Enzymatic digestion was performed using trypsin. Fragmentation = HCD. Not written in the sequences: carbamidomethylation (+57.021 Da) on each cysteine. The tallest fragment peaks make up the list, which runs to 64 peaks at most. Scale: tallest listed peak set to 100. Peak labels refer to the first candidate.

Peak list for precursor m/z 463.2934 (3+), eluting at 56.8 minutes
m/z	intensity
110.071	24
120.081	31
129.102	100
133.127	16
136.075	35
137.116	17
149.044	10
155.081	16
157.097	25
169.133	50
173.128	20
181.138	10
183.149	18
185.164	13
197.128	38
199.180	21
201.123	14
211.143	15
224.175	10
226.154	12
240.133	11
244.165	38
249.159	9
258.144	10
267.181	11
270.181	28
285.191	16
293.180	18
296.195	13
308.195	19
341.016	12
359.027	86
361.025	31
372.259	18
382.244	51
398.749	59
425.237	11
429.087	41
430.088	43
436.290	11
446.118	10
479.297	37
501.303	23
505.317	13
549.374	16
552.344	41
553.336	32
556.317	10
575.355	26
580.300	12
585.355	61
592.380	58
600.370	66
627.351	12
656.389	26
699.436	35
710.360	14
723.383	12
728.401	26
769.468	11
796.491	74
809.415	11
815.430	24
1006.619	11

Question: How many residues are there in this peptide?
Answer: The peptide is 12 residues long.

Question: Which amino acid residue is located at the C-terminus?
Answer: Lysine [K].

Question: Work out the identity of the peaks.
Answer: y2 = 244.165; y3 = 372.259; y4 = 501.303; y5 = 600.370; y6 = 699.436; y7 = 796.491; y7++ = 398.749; y9 = 1006.619; y10++ = 552.344; b2 = 285.191; b3 = 382.244; b4 = 479.297; b5 = 592.380; y1-H2O = 129.102; y2-H2O = 226.154; b2-H2O = 267.181; b5-NH3 = 575.355; internal PVV = 296.195; internal LPP = 308.195; internal PVVE = 425.237; internal PVVEK = 553.336

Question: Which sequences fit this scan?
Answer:
- (carb)-KLPPLPVVEKPK 99%

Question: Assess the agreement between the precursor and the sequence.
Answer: Taking 463.2939 as the calculated m/z, the error equals -1.1 ppm.

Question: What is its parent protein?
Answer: Double-stranded RNA-binding protein Staufen homolog 2 (STAU2, Q9NUL3), residues 274 to 285.

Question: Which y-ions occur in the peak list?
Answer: y2, y3, y4, y5, y6, y7, y9 and y10.

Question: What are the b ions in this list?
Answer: b2, b3, b4 and b5.